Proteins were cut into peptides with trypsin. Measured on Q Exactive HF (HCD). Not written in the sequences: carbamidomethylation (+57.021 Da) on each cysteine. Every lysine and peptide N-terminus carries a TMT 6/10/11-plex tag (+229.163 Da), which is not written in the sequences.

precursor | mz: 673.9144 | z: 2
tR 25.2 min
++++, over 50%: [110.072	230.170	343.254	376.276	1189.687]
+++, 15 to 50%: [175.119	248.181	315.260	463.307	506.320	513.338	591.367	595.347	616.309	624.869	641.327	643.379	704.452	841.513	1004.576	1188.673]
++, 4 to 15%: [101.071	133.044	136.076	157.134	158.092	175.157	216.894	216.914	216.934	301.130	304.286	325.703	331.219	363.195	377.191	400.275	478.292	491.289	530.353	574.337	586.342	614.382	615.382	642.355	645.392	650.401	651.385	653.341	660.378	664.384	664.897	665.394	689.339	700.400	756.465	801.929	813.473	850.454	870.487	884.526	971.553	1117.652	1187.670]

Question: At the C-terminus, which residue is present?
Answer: Residue: lysine (K).

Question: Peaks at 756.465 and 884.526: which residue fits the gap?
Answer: A difference of 128.061 is observed; it matches glutamine (Q), residue mass 128.059.

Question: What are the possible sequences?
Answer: IYHLQSK (confidence 99%)

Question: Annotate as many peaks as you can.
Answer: 376.28 (y1) | 463.31 (y2) | 591.37 (y3) | 704.45 (y4) | 841.51 (y5) | 1004.58 (y6) | 343.25 (b1) | 506.32 (b2) | 643.38 (b3) | 756.47 (b4) | 884.53 (b5) | 971.55 (b6) | 574.34 (y3-NH3) | 315.26 (a1) | 615.38 (a3) | 301.13 (int YH) | 101.07 (Imm-Q) | 110.07 (Imm-H) | 136.08 (Imm-Y) | 230.17 (tag ion)

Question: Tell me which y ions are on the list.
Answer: y1, y2, y3, y4, y5 and y6.

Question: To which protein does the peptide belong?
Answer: Phosphatidylinositol transfer protein alpha isoform (Pitpna, P16446), residues 62 to 68.